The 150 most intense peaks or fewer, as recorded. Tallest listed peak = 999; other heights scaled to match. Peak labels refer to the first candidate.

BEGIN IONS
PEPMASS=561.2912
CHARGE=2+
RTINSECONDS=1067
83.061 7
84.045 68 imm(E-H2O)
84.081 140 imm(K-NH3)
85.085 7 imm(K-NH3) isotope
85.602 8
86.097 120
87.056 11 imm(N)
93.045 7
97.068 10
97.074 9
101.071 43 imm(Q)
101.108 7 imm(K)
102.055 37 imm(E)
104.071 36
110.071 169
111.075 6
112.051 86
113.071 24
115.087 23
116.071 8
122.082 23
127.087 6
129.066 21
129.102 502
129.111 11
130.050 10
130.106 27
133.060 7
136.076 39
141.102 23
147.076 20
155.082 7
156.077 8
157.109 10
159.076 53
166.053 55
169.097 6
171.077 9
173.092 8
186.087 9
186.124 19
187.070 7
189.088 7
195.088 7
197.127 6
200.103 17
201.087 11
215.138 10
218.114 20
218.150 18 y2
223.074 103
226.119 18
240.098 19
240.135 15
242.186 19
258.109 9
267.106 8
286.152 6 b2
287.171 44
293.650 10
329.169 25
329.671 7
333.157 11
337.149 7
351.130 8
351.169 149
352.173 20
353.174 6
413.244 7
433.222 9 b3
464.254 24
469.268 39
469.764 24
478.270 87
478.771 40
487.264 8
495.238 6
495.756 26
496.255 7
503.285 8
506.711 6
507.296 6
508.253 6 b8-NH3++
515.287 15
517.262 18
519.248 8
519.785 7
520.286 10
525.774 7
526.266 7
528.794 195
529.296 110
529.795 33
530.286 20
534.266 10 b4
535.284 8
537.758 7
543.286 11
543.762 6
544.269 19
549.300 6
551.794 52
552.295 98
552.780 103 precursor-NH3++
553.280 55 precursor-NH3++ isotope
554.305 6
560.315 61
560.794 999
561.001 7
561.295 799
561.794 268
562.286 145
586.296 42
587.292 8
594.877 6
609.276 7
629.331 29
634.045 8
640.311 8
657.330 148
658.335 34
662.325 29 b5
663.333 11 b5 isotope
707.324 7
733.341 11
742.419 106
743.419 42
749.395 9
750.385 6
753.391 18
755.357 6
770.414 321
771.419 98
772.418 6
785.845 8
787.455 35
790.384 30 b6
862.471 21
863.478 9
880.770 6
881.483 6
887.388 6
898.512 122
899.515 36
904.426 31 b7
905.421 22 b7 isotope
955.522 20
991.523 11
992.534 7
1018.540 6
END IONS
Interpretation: REFTQQNKA - 0.90
Modified residues: none
Formula: C47H76N16O16
Calculated monoisotopic mass: 1120.5625 Da
Bonds covered: 6 of 8
Neutral mass: 1120.568 Da
Probable co-eluting peptide: RETAQAIKGM[+15.9949] (2+), giving y1 166.053, y2 223.074, y3 351.169, y4 464.254, b5 586.296, b6 657.330, b7 770.414, b8 898.512

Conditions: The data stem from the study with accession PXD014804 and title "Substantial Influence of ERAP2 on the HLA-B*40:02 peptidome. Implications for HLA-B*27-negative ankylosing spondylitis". The sample comes from Homo sapiens. Experimental condition: strain: HMy2.C1R transfected with HLA-B*40:02; material: B lymphoblastoid cells; extract: HLA class I-bound peptides (W6/32 immunoaffinity, acid elution). No protease digestion was performed before the peptides were measured. MS/MS on Q Exactive, fragmentation by HCD.